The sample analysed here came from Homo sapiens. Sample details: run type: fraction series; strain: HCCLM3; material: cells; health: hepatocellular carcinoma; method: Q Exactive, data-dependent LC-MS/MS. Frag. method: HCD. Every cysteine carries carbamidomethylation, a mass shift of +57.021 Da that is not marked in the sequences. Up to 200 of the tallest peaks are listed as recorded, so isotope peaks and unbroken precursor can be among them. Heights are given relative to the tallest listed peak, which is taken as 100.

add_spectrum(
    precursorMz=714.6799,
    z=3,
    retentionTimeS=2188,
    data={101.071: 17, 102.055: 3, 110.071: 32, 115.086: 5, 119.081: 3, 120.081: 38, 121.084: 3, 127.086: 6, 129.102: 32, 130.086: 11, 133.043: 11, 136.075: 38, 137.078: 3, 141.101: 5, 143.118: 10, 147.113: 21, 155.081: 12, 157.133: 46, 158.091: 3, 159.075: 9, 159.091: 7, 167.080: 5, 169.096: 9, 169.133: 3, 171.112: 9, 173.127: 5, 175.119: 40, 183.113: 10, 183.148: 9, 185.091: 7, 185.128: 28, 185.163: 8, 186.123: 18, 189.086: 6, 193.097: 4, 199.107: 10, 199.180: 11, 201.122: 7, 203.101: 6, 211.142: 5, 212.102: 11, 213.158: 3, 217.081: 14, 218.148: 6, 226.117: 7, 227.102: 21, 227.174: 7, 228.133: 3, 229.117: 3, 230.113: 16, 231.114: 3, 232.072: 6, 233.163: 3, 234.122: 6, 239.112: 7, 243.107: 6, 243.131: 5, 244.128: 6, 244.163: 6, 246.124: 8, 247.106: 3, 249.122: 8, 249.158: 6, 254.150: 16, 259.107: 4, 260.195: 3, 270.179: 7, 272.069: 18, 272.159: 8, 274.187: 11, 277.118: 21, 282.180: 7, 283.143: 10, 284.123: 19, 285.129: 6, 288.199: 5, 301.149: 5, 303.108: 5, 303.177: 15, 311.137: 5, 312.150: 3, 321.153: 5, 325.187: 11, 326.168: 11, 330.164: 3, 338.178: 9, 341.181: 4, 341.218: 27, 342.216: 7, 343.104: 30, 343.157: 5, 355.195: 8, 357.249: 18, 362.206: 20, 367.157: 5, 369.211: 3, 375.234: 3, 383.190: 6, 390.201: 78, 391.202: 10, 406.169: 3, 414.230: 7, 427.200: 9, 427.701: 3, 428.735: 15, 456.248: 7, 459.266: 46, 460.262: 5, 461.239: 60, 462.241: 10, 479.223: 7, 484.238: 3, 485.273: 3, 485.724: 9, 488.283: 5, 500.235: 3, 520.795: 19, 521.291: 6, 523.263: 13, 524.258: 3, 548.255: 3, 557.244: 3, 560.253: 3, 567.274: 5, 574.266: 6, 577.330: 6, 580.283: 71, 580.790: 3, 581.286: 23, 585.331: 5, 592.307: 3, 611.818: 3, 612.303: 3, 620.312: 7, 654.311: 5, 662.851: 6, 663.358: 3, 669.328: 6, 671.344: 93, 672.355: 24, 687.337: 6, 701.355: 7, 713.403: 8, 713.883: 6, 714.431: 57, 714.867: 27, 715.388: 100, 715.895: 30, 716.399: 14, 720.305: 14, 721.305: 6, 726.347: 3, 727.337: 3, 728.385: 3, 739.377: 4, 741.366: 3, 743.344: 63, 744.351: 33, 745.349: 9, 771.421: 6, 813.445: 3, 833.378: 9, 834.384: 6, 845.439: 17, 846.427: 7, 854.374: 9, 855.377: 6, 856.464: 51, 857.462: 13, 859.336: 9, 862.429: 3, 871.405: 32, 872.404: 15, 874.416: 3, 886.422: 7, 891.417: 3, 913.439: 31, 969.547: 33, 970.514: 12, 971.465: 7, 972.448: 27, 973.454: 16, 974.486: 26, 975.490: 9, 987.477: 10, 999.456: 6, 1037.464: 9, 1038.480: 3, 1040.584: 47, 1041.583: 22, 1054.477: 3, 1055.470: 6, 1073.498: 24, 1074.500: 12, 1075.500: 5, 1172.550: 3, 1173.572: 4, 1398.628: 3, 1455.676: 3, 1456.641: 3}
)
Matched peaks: imm(Q) 101.071, imm(E) 102.055, imm(C(cam)) 133.043, imm(Y) 136.075, imm(Y) M+1 137.078, a2 157.133, y1-NH3 158.091, y1 175.119, b2 185.128, SAA-H2O internal 212.102, SAA internal 230.113, SAA internal M+1 231.114, GGQ internal 243.107, a3 244.163, b3-H2O 254.150, b3 272.159, GPE internal 284.123, GPE internal M+1 285.129, y2-NH3 321.153, b4-H2O 325.187, PEV internal 326.168, EVT internal 330.164, y2 338.178, GPEV internal 383.190, QYGG internal 406.169, b5 414.230, y4 523.263, b6 574.266, y5 580.283, y5 M+1 581.286, b7-H2O 669.328, b7 687.337, b8-H2O 726.347, y6 743.344, y6 M+1 744.351, y6 M+2 745.349, y7-NH3 854.374, y7-NH3 M+1 855.377, y7 871.405, y7 M+1 872.404, y16-H2O(2+) 891.417, y8 972.448, y8 M+1 973.454, y9 1073.498, y9 M+1 1074.500, y9 M+2 1075.500, y10 1172.550, y13 1455.676
Match: ALSAACLGPEVTTQYGGQYR (confidence 99%)
PTMs: only the fixed ones | Elemental formula: C92H144N26O31S | Error: -1.5 ppm | Explained intensity: 28% | Protein's organism: Homo sapiens